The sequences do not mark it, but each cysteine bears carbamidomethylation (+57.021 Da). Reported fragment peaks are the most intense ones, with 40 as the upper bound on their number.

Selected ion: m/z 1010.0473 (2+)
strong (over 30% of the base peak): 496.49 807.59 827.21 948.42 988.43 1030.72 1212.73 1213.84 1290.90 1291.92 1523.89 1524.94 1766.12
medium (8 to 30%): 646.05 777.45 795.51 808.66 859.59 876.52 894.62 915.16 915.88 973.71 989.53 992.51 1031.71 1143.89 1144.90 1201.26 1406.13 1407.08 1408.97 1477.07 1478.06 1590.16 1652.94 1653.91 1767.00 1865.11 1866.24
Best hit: TAQELADFLGR(+10)PVDEIVK(+8) [0.99]
Modifications: a heavy SILAC label on R11 and a heavy SILAC label on K18
Formula: C77[13C]12H145N17[15N]6O29
Calculated monoisotopic mass: 2018.0803 Da
Backbone bonds with an ion: 12 of 17
Protein match: Proline--tRNA ligase (proS, A6QGG3)
Residues: 262-279
Protein's organism: Staphylococcus aureus
Measured neutral mass: 2018.080 Da
Marked peaks: 496.49 = y4; 807.59 = y7; 973.71 = y8; 1030.72 = y9; 1143.89 = y10; 1290.90 = y11; 646.05 = y11++; 1477.07 = y13; 1590.16 = y14; 795.51 = y14++; 876.52 = b8; 1212.73 = b11; 1408.97 = b13; 1523.89 = b14; 1652.94 = b15; 827.21 = b15++; 1766.12 = b16; 1865.11 = b17; 915.16 = y16-H2O++; 859.59 = b8-NH3; 808.66 = y7 iso1; 1031.71 = y9 iso1; 1144.90 = y10 iso1; 1213.84 = b11 iso1; 1291.92 = y11 iso1; 1478.06 = y13 iso1; 1524.94 = b14 iso1; 1653.91 = b15 iso1; 1767.00 = b16 iso1; 1866.24 = b17 iso1

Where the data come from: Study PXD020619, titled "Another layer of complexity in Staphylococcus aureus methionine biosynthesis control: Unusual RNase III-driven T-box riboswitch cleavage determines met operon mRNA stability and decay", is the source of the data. Taxon: Staphylococcus aureus subsp. aureus str. Newman. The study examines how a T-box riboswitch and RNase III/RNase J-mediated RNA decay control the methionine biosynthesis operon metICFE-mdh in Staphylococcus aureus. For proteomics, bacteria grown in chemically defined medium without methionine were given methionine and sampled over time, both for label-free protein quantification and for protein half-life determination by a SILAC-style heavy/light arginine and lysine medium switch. Recorded for this sample: strain: Newman; material: cells; medium: chemically defined medium without methionine; treatment: methionine addition after methionine deprivation; dose: 10 mM methionine. Proteolytic enzyme: trypsin. Fragment masses are of low resolution, good to about 0.5 m/z.